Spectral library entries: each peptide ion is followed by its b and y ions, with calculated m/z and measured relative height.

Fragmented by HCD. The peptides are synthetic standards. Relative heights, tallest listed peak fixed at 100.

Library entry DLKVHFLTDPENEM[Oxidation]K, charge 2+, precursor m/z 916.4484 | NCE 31
147.113 : 10.6 <y1>
294.148 : 27.4 <y2>
357.213 : 17.9 <b3>
423.191 : 3.7 <y3>
456.282 : 58.7 <b4>
537.234 : 15.0 <y4>
593.341 : 36.1 <b5>
688.811 : 7.5 <y11 2+>
738.345 : 4.2 <y12 2+>
740.409 : 26.7 <b6>
763.329 : 100.0 <y6>
769.878 : 5.5 <b13 2+>
802.393 : 5.6 <y13 2+>
853.493 : 18.2 <b7>
858.935 : 6.1 <y14 2+>
878.356 : 9.1 <y7>
954.541 : 10.4 <b8>
979.404 : 13.4 <y8>
1069.568 : 65.7 <b9>
1092.488 : 13.9 <y9>
1239.556 : 17.7 <y10>
1295.663 : 8.7 <b11>
1376.615 : 20.0 <y11>
1409.706 : 3.1 <b12>
1475.683 : 4.9 <y12>
1538.749 : 6.0 <b13>

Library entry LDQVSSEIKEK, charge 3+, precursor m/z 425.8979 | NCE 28
147.113 : 11.2 <y1>
202.629 : 0.3 <y3 2+>
229.118 : 38.5 <b2>
259.171 : 7.6 <y4 2+>
276.155 : 12.0 <y2>
323.692 : 1.3 <y5 2+>
357.177 : 14.9 <b3>
367.208 : 12.4 <y6 2+>
404.250 : 22.5 <y3>
410.724 : 42.8 <y7 2+>
456.245 : 3.9 <b4>
460.258 : 27.1 <y8 2+>
517.334 : 24.6 <y4>
524.288 : 20.9 <y9 2+>
543.277 : 0.8 <b5>
565.290 : 2.0 <b10 2+>
581.801 : 77.1 <y10 2+>
646.377 : 14.3 <y5>
733.409 : 33.2 <y6>
759.352 : 0.6 <b7>
820.441 : 100.0 <y7>
919.509 : 42.1 <y8>

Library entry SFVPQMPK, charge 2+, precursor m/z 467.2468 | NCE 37
147.113 : 16.3 <y1>
235.108 : 100.0 <b2>
244.166 : 74.5 <y2>
300.662 : 16.8 <y5 2+>
375.206 : 52.1 <y3>
503.265 : 9.0 <y4>
600.317 : 96.6 <y5>
699.386 : 18.4 <y6>

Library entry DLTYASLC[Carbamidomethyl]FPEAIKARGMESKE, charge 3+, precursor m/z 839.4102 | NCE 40
148.060 : 33.9 <y1>
229.118 : 100.0 <b2>
276.155 : 19.7 <y2>
330.166 : 49.7 <b3>
363.187 : 11.2 <y3>
610.327 : 8.1 <y11 2+>
723.375 : 19.8 <y13 2+>
836.393 : 13.3 <y7>
907.430 : 19.9 <y8>
1035.525 : 33.6 <y9>
1148.609 : 15.6 <y10>
1219.646 : 25.8 <y11>
1348.689 : 11.6 <y12>
1445.742 : 49.5 <y13>

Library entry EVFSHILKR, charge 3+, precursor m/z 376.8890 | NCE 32
175.119 : 82.5 <y1>
303.214 : 15.9 <y2>
333.724 : 60.9 <y5 2+>
377.240 : 71.1 <y6 2+>
416.298 : 66.1 <y3>
450.774 : 36.4 <y7 2+>
529.382 : 100.0 <y4>
666.441 : 17.7 <y5>
753.473 : 15.3 <y6>

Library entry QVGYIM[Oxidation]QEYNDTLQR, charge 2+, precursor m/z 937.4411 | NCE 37
175.119 : 37.0 <y1>
228.134 : 23.4 <b2>
285.156 : 26.2 <b3>
303.178 : 19.3 <y2>
416.262 : 19.0 <y3>
448.219 : 10.0 <b4>
517.309 : 100.0 <y4>
561.303 : 1.4 <b5>
632.336 : 19.6 <y5>
746.379 : 30.7 <y6>
909.442 : 74.0 <y7>
1038.485 : 50.4 <y8>
1166.544 : 51.8 <y9>
1313.579 : 14.1 <y10>
1426.663 : 5.0 <y11>
1646.748 : 1.6 <y13>

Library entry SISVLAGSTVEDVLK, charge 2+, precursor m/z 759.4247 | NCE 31
147.113 : 7.3 <y1>
201.123 : 43.5 <b2>
260.197 : 10.4 <y2>
288.155 : 34.4 <b3>
359.265 : 7.5 <y3>
387.224 : 23.1 <b4>
474.292 : 15.0 <y4>
500.308 : 8.6 <b5>
566.316 : 3.5 <y11 2+>
571.345 : 2.3 <b6>
603.335 : 12.8 <y5>
628.366 : 1.4 <b7>
702.403 : 9.6 <y6>
715.398 : 0.5 <b8>
803.451 : 13.0 <y7>
890.483 : 19.3 <y8>
947.504 : 100.0 <y9>
1018.542 : 93.0 <y10>
1131.626 : 55.0 <y11>
1230.694 : 6.8 <y12>
1317.726 : 17.8 <y13>

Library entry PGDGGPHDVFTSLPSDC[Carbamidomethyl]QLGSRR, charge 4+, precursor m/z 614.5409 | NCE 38
155.081 : 12.0 <b2>
175.119 : 23.3 <y1>
270.108 : 13.3 <b3>
294.682 : 1.3 <y5 2+>
309.635 : 16.8 <b7 2+>
327.130 : 2.7 <b4>
331.163 : 9.6 <y8 3+>
358.712 : 1.8 <y6 2+>
367.149 : 100.0 <b8 2+>
384.151 : 10.3 <b5>
392.524 : 5.8 <y10 3+>
416.683 : 20.4 <b9 2+>
430.219 : 4.4 <y11 3+>
438.727 : 72.4 <y7 2+>
475.274 : 3.0 <y4>
481.204 : 6.8 <b6>
490.217 : 3.5 <b10 2+>
496.241 : 8.7 <y8 2+>
539.757 : 15.2 <y9 2+>
540.741 : 2.4 <b11 2+>
588.283 : 84.6 <y10 2+>
618.263 : 5.4 <b7>
644.825 : 8.2 <y11 2+>
658.987 : 3.4 <y17 3+>
688.341 : 22.2 <y12 2+>
710.345 : 3.2 <y19 3+>
716.416 : 1.9 <y6>
729.352 : 6.8 <y20 3+>
733.290 : 15.6 <b8>
738.865 : 32.2 <y13 2+>
767.694 : 2.8 <y21 3+>
786.701 : 9.5 <y22 3+>
812.399 : 39.2 <y14 2+>
832.358 : 9.8 <b9>
861.933 : 18.8 <y15 2+>
876.447 : 5.5 <y7>
919.447 : 17.8 <y16 2+>
979.427 : 5.1 <b10>
987.976 : 2.2 <y17 2+>
1019.452 : 4.5 <b20 2+>
1036.503 : 2.8 <y18 2+>
1167.506 : 1.8 <b12>
1175.559 : 5.4 <y10>

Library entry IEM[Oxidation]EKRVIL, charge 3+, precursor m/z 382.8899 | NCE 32
132.102 : 53.0 <y1>
243.134 : 14.4 <b2>
245.186 : 28.6 <y2>
314.729 : 15.4 <y5 2+>
379.250 : 10.3 <y6 2+>
402.208 : 10.9 <b6 2+>
451.742 : 26.8 <b7 2+>
452.768 : 36.8 <y7 2+>
500.355 : 65.2 <y4>
508.284 : 74.4 <b8 2+>
517.289 : 65.2 <y8 2+>
628.450 : 76.1 <y5>
757.493 : 100.0 <y6>
803.408 : 2.8 <b6>
902.476 : 8.9 <b7>
904.528 : 3.0 <y7>

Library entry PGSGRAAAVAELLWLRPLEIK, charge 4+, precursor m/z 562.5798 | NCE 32
147.113 : 31.2 <y1>
155.081 : 9.4 <b2>
260.197 : 54.9 <y2>
299.159 : 5.6 <b7 2+>
334.677 : 18.5 <b8 2+>
384.212 : 13.7 <b9 2+>
389.239 : 2.0 <y3>
419.730 : 12.7 <b10 2+>
484.251 : 45.7 <b11 2+>
494.301 : 2.1 <y12 3+>
527.824 : 11.2 <y8 2+>
540.793 : 21.0 <b12 2+>
550.314 : 7.2 <b16 3+>
584.366 : 11.1 <y9 2+>
597.336 : 8.2 <b13 2+>
599.376 : 7.3 <y5>
640.908 : 14.1 <y10 2+>
663.374 : 2.6 <b19 3+>
668.347 : 23.3 <b8>
690.375 : 2.3 <b14 2+>
698.413 : 24.4 <y19 3+>
705.429 : 16.2 <y11 2+>
717.420 : 100.0 <y20 3+>
740.948 : 27.3 <y12 2+>
755.477 : 5.7 <y6>
767.416 : 14.1 <b9>
790.482 : 4.8 <y13 2+>
824.968 : 5.4 <b16 2+>
826.001 : 5.7 <y14 2+>
838.453 : 9.1 <b10>
868.561 : 9.5 <y7>
930.036 : 2.2 <b18 2+>
967.496 : 14.8 <b11>
994.557 : 24.9 <b19 2+>
1054.641 : 14.0 <y8>
1080.580 : 7.8 <b12>
1167.725 : 5.3 <y9>
1193.664 : 2.7 <b13>

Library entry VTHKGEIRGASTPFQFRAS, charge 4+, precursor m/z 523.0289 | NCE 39
106.050 : 32.6 <y1>
201.123 : 25.7 <b2>
262.153 : 4.1 <b5 2+>
333.188 : 14.9 <y3>
338.182 : 23.6 <b3>
383.216 : 3.5 <b7 2+>
426.722 : 4.7 <y7 2+>
442.230 : 3.7 <y12 3+>
466.277 : 13.2 <b4>
480.257 : 84.7 <y4>
523.299 : 27.0 <b5>
525.296 : 10.6 <b10 2+>
568.812 : 22.9 <b11 2+>
608.315 : 100.0 <y5>
619.336 : 48.8 <b12 2+>
630.331 : 4.1 <y17 3+>
755.383 : 51.4 <y6>
852.436 : 10.9 <y7>
876.463 : 14.3 <y16 2+>

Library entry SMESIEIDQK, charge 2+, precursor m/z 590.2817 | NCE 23
147.113 : 5.5 <y1>
219.080 : 57.8 <b2>
275.171 : 11.2 <y2>
348.122 : 27.0 <b3>
373.208 : 1.0 <y6 2+>
390.198 : 23.5 <y3>
416.724 : 0.8 <y7 2+>
435.154 : 12.9 <b4>
481.245 : 13.2 <y8 2+>
503.282 : 17.3 <y4>
546.766 : 8.3 <y9 2+>
548.238 : 6.5 <b5>
632.325 : 52.1 <y5>
677.281 : 6.6 <b6>
745.409 : 22.4 <y6>
790.365 : 4.5 <b7>
832.441 : 67.0 <y7>
905.392 : 3.1 <b8>
961.484 : 100.0 <y8>
1033.451 : 1.5 <b9>
1092.524 : 0.5 <y9>

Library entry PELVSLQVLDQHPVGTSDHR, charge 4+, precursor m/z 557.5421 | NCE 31
175.119 : 26.3 <y1>
227.103 : 19.7 <b2>
312.178 : 70.7 <y2>
340.187 : 32.5 <b3>
434.717 : 7.1 <y8 2+>
439.255 : 20.0 <b4>
454.557 : 6.1 <y12 3+>
487.580 : 4.8 <y13 3+>
503.247 : 15.0 <y9 2+>
526.287 : 48.3 <b5>
567.276 : 17.7 <y10 2+>
615.284 : 8.1 <y5>
624.789 : 72.0 <y11 2+>
639.371 : 18.6 <b6>
681.331 : 100.0 <y12 2+>
730.866 : 61.0 <y13 2+>
767.430 : 27.7 <b7>
794.895 : 13.9 <y14 2+>
868.427 : 50.0 <y8>

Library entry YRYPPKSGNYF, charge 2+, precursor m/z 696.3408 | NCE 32
166.086 : 15.0 <y1>
320.172 : 59.6 <b2>
329.150 : 57.2 <y2>
446.737 : 20.8 <b7 2+>
475.248 : 40.3 <b8 2+>
483.235 : 100.0 <b3>
532.270 : 53.4 <b9 2+>
580.288 : 21.1 <b4>
613.801 : 78.9 <b10 2+>
805.436 : 94.5 <b6>
812.394 : 32.6 <y7>
892.468 : 16.7 <b7>
909.446 : 45.3 <y8>
949.489 : 24.9 <b8>
1063.532 : 42.4 <b9>